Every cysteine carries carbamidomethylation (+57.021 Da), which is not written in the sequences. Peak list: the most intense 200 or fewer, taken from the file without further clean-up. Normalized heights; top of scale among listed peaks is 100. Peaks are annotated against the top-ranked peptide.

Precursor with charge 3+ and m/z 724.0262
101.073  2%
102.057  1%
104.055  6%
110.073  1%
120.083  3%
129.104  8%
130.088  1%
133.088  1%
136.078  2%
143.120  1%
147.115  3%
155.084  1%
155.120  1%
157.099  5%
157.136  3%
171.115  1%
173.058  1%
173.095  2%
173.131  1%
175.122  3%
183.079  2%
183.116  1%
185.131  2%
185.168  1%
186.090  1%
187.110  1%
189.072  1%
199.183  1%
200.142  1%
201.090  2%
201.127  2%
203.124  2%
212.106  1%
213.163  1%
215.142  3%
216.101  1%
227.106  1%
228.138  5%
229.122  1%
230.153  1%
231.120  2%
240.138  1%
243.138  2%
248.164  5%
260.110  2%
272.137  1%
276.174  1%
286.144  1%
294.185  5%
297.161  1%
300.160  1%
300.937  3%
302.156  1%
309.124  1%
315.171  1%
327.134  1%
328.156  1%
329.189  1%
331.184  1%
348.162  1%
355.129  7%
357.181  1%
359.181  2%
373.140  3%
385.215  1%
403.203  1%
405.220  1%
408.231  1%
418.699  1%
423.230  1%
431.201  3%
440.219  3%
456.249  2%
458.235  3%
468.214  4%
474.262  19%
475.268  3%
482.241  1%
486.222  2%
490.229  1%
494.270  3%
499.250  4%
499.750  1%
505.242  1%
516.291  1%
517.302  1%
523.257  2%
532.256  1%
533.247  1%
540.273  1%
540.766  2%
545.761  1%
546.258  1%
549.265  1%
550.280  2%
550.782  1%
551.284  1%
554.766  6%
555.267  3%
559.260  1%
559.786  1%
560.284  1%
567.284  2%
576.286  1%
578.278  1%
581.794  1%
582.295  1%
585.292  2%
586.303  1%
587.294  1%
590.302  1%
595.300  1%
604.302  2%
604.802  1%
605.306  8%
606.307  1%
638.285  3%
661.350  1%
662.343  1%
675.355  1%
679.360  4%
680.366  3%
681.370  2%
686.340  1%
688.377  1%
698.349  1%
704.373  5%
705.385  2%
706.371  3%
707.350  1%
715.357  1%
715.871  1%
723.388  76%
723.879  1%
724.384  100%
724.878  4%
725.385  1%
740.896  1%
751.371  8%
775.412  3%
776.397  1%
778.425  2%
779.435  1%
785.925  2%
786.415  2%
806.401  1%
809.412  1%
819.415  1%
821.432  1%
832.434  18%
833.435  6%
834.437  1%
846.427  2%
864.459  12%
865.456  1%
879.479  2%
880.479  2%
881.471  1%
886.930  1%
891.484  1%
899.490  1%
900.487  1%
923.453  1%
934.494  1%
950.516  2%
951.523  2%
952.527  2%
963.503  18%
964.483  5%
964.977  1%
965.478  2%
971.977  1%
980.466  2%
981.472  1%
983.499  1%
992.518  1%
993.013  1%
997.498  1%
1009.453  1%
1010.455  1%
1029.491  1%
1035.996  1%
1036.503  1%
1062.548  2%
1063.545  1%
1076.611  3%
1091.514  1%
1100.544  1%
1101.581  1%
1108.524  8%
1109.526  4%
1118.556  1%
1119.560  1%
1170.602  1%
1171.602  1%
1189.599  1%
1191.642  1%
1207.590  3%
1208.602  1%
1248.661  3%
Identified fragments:
147.115	y1 +K
248.164	y2 +T
474.262	y4 +PE
605.306	y5 +M
704.373	y6 +V
775.412	y7 +A
832.434	y8 +G
482.241	y9(2+) +M
1062.548	y10 +V
819.415	y15(2+)
971.977	y18(2+) +SSM
1035.996	y20(2+) +GA
157.099	b2 +VG
228.138	b3 +A
315.171	b4 +S
533.247	b6 +SM
661.350	b7 +K
980.466	b10 +DFG
1108.524	b11 +Q
554.766	b11(2+)
1207.590	b12 +V
604.302	b12(2+)
130.088	y1-17
230.153	y2-18
456.249	y4-18
229.122	y4-17(2+)
587.294	y5-18
297.161	b4-18
545.761	b11-18(2+)
546.258	b11-17(2+)
595.300	b12-18(2+)
129.104	a2
200.142	a3
216.101	GAS internal
260.110	MGA internal
302.156	AVM internal
328.156	PET internal
359.181	QVM internal
101.073	Imm-Q
102.057	Imm-E
104.055	Imm-M
120.083	Imm-F
475.268	y4 13C
555.267	b11(2+) 13C
604.802	b12(2+) 13C
606.307	y5 13C
833.435	y8 13C
834.437	y8 13C2
981.472	b10 13C
1036.503	y20(2+) 13C
1063.545	y10 13C
1109.526	b11 13C
1208.602	b12 13C
Plausible peptides:
1) VGASSMKDFGQVMGAVMPETK (confident, 99%)
Modified residues: none; Calculated monoisotopic mass: 2169.0268 Da; Precursor mass error: +13.8 ppm; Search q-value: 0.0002; Species: Carnobacterium maltaromaticum; Measured neutral mass: 2169.057 Da; Residues whose order the peaks leave open: S5-M6, D8-G10, P18-E19
Probably mixed in: EAGDIVILDDNFK, 2+, precursor 724.88. Ions: b2 201.090, y2 294.185, b4 373.140, y3 408.231, b5 486.222, y4 523.257, b6 585.292, y5 638.285, y6 751.371, y7 864.459, y9 1076.611, y10 1191.642, y11 1248.661

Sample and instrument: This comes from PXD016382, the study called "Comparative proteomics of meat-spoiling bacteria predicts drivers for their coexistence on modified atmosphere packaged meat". Recorded for this sample: material: bacterial cells; medium: meat simulation medium; time: exponential growth phase. Digest: trypsin. These are HCD spectra acquired on Q Exactive HF-X.